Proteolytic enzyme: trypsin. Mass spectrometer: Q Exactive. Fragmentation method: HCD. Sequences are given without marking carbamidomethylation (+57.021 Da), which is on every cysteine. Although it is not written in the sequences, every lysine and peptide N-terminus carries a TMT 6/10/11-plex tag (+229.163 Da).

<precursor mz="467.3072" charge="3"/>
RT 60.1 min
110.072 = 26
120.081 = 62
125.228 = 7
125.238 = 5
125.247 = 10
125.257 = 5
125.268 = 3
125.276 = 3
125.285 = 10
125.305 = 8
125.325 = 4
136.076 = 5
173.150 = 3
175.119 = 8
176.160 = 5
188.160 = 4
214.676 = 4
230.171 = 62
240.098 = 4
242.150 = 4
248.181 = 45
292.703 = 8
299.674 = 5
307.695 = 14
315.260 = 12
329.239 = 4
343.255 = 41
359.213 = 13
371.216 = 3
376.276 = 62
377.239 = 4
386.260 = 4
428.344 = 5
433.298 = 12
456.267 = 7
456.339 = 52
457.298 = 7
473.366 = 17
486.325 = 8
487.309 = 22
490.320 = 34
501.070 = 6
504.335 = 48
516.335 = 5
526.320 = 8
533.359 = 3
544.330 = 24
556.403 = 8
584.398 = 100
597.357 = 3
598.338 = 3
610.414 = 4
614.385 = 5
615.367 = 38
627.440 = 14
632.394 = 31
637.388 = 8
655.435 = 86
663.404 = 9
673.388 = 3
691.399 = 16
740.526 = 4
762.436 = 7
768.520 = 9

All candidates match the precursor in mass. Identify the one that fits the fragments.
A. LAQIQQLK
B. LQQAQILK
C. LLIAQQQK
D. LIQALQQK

Pick D, LIQALQQK. Matches (b and y ions) = 3 for A, 2 for B, 6 for C and 8 for D.

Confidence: 99%
Matched peaks: 230.171 (intact tag) | 242.150 (internal IQ) | 315.260 (a1+) | 343.255 (b1+) | 376.276 (y1+) | 428.344 (a2+) | 456.339 (b2+) | 486.325 (y2-H2O+) | 487.309 (y2-NH3+) | 504.335 (y2+) | 556.403 (a3+) | 584.398 (b3+) | 614.385 (y3-H2O+) | 615.367 (y3-NH3+) | 627.440 (a4+) | 632.394 (y3+) | 655.435 (b4+) | 740.526 (a5+) | 768.520 (b5+)